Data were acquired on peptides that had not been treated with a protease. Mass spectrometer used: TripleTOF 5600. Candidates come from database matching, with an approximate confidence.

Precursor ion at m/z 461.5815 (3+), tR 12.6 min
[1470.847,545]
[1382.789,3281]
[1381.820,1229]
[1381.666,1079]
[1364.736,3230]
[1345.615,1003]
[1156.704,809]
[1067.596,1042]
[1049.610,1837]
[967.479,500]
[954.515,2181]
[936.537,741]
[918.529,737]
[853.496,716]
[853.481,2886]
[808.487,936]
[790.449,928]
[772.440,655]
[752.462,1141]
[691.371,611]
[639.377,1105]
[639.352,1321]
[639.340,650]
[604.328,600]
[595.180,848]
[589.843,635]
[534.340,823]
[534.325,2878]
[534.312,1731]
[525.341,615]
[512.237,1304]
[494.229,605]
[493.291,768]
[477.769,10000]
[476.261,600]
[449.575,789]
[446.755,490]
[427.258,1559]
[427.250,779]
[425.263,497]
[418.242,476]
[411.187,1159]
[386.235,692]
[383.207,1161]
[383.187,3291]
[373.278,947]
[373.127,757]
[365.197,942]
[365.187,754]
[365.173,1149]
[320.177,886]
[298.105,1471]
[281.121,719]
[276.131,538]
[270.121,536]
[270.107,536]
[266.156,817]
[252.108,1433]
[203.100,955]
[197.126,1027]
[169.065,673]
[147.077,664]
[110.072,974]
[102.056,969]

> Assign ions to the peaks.
147.077 [y1+] | 639.352 [y5+] | 320.177 [y5++] | 752.462 [y6+] | 853.496 [y7+] | 427.250 [y7++] | 954.515 [y8+] | 477.769 [y8++] | 1067.596 [y9+] | 534.312 [y9++] | 418.242 [y7-H2O++] | 936.537 [y8-H2O+] | 1049.610 [y9-H2O+] | 589.843 [y10-H2O++] | 169.065 [b2-H2O+] | 298.105 [b3-H2O+] | 411.187 [b4-H2O+] | 512.237 [b5-H2O+] | 102.056 [a1+] | 365.187 [int. LNH] | 493.291 [int. LNHK] | 110.072 [imm(H)]

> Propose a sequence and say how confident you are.
EGEITTLNHKLQ
Estimated probability: 0.99
Next best: -

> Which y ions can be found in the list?
y1, y5, y6, y7, y8 and y9.

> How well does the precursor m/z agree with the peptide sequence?
Error in ppm: +1.8 (calculated m/z 461.5807).

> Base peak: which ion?
The peak at m/z 477.769 is the ion y8++, which here means the last 8 residues (TTLNHKLQ), charge 2+.